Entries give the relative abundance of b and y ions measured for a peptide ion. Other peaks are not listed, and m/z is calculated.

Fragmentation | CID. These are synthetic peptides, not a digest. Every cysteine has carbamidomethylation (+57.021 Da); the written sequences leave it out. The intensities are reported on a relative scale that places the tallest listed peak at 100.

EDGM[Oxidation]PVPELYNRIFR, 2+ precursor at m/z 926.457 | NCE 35
mass=702.393, height=6 "y11²⁺"
mass=804.422, height=100 "y13²⁺"
mass=861.935, height=9 "y14²⁺"
mass=981.563, height=6 "y7"

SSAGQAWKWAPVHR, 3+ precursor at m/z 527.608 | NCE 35
mass=175.071, height=4 "b2"
mass=246.108, height=1 "b3"
mass=254.653, height=15 "y4²⁺"
mass=290.172, height=3 "y5²⁺"
mass=312.178, height=3 "y2"
mass=383.211, height=4 "y6²⁺"
mass=411.246, height=4 "y3"
mass=431.188, height=2 "b5"
mass=447.259, height=5 "y7²⁺"
mass=501.743, height=10 "b9²⁺"
mass=502.226, height=7 "b6"
mass=508.299, height=100 "y4"
mass=537.262, height=13 "b10²⁺"
mass=540.299, height=6 "y8²⁺"
mass=575.817, height=4 "y9²⁺"
mass=579.336, height=7 "y5"
mass=585.788, height=2 "b11²⁺"
mass=635.322, height=1 "b12²⁺"
mass=639.846, height=4 "y10²⁺"
mass=668.357, height=30 "y11²⁺"
mass=688.305, height=6 "b7"
mass=703.876, height=77 "y12²⁺"
mass=747.392, height=6 "y13²⁺"
mass=765.415, height=6 "y6"
mass=816.400, height=4 "b8"
mass=1002.479, height=1 "b9"
mass=1073.516, height=5 "b10"

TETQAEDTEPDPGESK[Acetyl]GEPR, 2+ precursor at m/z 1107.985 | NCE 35
mass=458.236, height=4 "y4"
mass=531.241, height=3 "b5"
mass=628.341, height=4 "y5"
mass=660.284, height=4 "b6"
mass=715.373, height=10 "y6"
mass=775.310, height=9 "b7"
mass=844.416, height=2 "y7"
mass=876.358, height=8 "b8"
mass=901.437, height=1 "y8"
mass=942.416, height=3 "y17²⁺"
mass=992.940, height=8 "y18²⁺"
mass=998.490, height=75 "y9"
mass=1005.401, height=39 "b9"
mass=1210.570, height=100 "y11"
mass=1217.480, height=21 "b11"
mass=1339.612, height=13 "y12"
mass=1440.660, height=11 "y13"
mass=1500.597, height=6 "b14"
mass=1555.687, height=12 "y14"
mass=1684.730, height=6 "y15"
mass=1755.767, height=3 "y16"
mass=1757.735, height=3 "b16"
mass=1943.799, height=10 "b18"

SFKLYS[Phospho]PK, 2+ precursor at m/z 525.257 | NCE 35
mass=235.108, height=1 "b2"
mass=244.166, height=5 "y2"
mass=363.203, height=1 "b3"
mass=408.207, height=7 "y6²⁺"
mass=411.164, height=5 "y3"
mass=476.287, height=100 "b4"
mass=481.741, height=2 "y7²⁺"
mass=574.227, height=4 "y4"
mass=639.350, height=3 "b5"
mass=687.311, height=6 "y5"
mass=815.406, height=5 "y6"

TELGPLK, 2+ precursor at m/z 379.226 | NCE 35
mass=147.113, height=2 "y1"
mass=231.098, height=50 "b2"
mass=344.182, height=7 "b3"
mass=357.250, height=2 "y3"
mass=414.271, height=19 "y4"
mass=527.355, height=100 "y5"
mass=611.340, height=2 "b6"
mass=656.398, height=3 "y6"

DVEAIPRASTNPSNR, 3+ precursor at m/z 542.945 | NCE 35
mass=215.103, height=12 "b2"
mass=237.127, height=1 "y4²⁺"
mass=344.145, height=6 "b3"
mass=376.194, height=2 "y3"
mass=415.182, height=11 "b4"
mass=426.732, height=1 "b8²⁺"
mass=470.248, height=2 "b9²⁺"
mass=473.247, height=7 "y4"
mass=501.757, height=2 "y9²⁺"
mass=520.772, height=4 "b10²⁺"
mass=528.266, height=24 "b5"
mass=550.284, height=72 "y10²⁺"
mass=577.794, height=3 "b11²⁺"
mass=587.290, height=2 "y5"
mass=606.826, height=12 "y11²⁺"
mass=642.344, height=36 "y12²⁺"
mass=688.337, height=3 "y6"
mass=706.866, height=100 "y13²⁺"
mass=726.857, height=1 "b14²⁺"

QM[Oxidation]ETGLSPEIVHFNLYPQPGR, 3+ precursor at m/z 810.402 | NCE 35
mass=277.656, height=1 "y5²⁺"
mass=329.193, height=6 "y3"
mass=359.188, height=1 "y6²⁺"
mass=457.252, height=1 "y4"
mass=506.192, height=1 "b4"
mass=546.285, height=15 "y9²⁺"
mass=554.305, height=33 "y5"
mass=614.815, height=15 "y10²⁺"
mass=664.349, height=7 "y11²⁺"
mass=669.822, height=1 "b12²⁺"
mass=676.297, height=2 "b6"
mass=717.368, height=17 "y6"
mass=720.891, height=6 "y12²⁺"
mass=743.356, height=3 "b13²⁺"
mass=763.329, height=3 "b7"
mass=785.412, height=4 "y13²⁺"
mass=800.377, height=2 "b14²⁺"
mass=830.452, height=5 "y7"
mass=833.939, height=86 "y14²⁺"
mass=856.919, height=2 "b15²⁺"
mass=877.455, height=100 "y15²⁺"
mass=933.997, height=15 "y16²⁺"
mass=938.451, height=3 "b16²⁺"
mass=944.495, height=14 "y8"
mass=962.507, height=43 "y17²⁺"
mass=989.424, height=1 "b9"
mass=1013.031, height=19 "y18²⁺"
mass=1051.007, height=1 "b18²⁺"
mass=1077.553, height=22 "y19²⁺"
mass=1091.563, height=14 "y9"
mass=1102.509, height=1 "b10"
mass=1201.577, height=2 "b11"
mass=1228.622, height=6 "y10"
mass=1327.691, height=2 "y11"

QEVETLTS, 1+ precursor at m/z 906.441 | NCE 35
mass=258.108, height=1 "b2"
mass=357.177, height=7 "b3"
mass=421.229, height=2 "y4"
mass=486.219, height=12 "b4"
mass=550.272, height=7 "y5"
mass=587.267, height=17 "b5"
mass=649.340, height=6 "y6"
mass=700.351, height=100 "b6"
mass=778.383, height=1 "y7"
mass=801.399, height=71 "b7"

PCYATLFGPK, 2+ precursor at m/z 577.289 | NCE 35
mass=244.166, height=2 "y2"
mass=258.091, height=37 "b2"
mass=301.187, height=8 "y3"
mass=421.154, height=14 "b3"
mass=448.255, height=10 "y4"
mass=492.191, height=8 "b4"
mass=528.763, height=17 "y9²⁺"
mass=561.340, height=9 "y5"
mass=593.239, height=2 "b5"
mass=662.387, height=24 "y6"
mass=706.323, height=2 "b6"
mass=733.424, height=55 "y7"
mass=853.391, height=2 "b7"
mass=896.488, height=100 "y8"
mass=910.413, height=1 "b8"
mass=1056.518, height=39 "y9"